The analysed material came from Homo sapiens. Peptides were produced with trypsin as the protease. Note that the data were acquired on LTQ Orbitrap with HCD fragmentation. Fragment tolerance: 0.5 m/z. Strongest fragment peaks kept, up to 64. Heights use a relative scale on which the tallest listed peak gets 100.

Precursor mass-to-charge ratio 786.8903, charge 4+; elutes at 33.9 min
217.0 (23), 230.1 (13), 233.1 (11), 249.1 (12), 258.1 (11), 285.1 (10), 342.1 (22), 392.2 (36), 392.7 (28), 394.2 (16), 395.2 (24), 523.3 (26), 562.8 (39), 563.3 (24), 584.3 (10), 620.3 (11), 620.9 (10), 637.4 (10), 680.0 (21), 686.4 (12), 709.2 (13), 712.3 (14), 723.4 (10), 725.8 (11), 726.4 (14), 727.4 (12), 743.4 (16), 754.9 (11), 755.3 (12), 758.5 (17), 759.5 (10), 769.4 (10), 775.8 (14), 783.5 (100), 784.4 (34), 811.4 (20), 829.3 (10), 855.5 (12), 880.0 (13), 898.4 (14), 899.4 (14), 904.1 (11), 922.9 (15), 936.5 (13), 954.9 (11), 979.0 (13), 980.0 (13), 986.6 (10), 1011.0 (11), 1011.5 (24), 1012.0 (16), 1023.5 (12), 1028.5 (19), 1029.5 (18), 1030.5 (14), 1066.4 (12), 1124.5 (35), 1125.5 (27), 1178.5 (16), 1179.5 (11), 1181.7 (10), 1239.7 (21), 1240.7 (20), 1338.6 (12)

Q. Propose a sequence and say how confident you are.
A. IGLAEEIRHM(+15.99)FHVAWVDPEDPYKGYR
Assignment confidence: near certain

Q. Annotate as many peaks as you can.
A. 395.2 = y3+ +GYR, 523.3 = y4+ +K, 686.4 = y5+ +Y, 783.5 = y6+ +P, 392.2 = y6++, 898.4 = y7+ +D, 1124.5 = y9+ +PE, 562.8 = y9++, 1239.7 = y10+ +D, 1338.6 = y11+ +V, 725.8 = b12++, 811.4 = b14++ +VA, 904.1 = b15++ +W, 1011.0 = b17++ +VD, 1181.7 = b20++ +PED, 784.4 = y6+ M+1, 1125.5 = y9+ M+1, 1240.7 = y10+ M+1